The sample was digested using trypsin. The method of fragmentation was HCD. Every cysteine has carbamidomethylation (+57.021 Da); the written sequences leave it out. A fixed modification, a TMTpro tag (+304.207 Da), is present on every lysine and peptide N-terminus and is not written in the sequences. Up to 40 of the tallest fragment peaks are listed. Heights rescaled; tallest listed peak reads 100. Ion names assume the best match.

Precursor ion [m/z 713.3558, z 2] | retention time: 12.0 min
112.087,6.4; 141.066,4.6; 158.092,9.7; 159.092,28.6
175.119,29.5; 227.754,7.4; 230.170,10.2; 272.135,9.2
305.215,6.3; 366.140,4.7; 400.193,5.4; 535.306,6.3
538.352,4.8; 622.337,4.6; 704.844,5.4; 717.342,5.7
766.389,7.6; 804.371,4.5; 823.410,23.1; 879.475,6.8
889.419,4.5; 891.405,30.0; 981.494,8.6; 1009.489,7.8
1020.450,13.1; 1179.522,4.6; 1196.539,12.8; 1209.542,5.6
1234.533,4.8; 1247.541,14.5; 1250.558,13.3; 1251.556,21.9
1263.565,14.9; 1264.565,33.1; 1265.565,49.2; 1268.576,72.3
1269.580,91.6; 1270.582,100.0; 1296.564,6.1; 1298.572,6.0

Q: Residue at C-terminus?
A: That is arginine (R).

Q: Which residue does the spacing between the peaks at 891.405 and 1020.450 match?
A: The match is glutamate (E): gap 129.045, residue mass 129.043.

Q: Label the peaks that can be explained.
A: y_1 +R (175.119); y_6 (717.342); y_7 +S (804.371); y_8 +S (891.405); y_9 +E (1020.450); b_2 +TE (535.306); b_3 +S (622.337); b_5 +SG (766.389); b_6 +G (823.410); b_7 +W (1009.489); y_1-17 (158.092); y_2-17 (272.135); y_3-17 (400.193); a_7 (981.494); precursor-17^2+ (704.844); imm(R-17) (112.087); imm(W) (159.092); whole tag (305.215)

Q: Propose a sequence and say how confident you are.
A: TESSGGWQNR
Estimated confidence: 99%

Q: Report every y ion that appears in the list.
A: y1, y6, y7, y8 and y9.

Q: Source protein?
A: C-type mannose receptor 2 (MRC2, Q9UBG0), residues 340 to 349.

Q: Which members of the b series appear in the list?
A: b2, b3, b5, b6 and b7.

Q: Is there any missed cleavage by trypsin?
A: Missed sites: 0.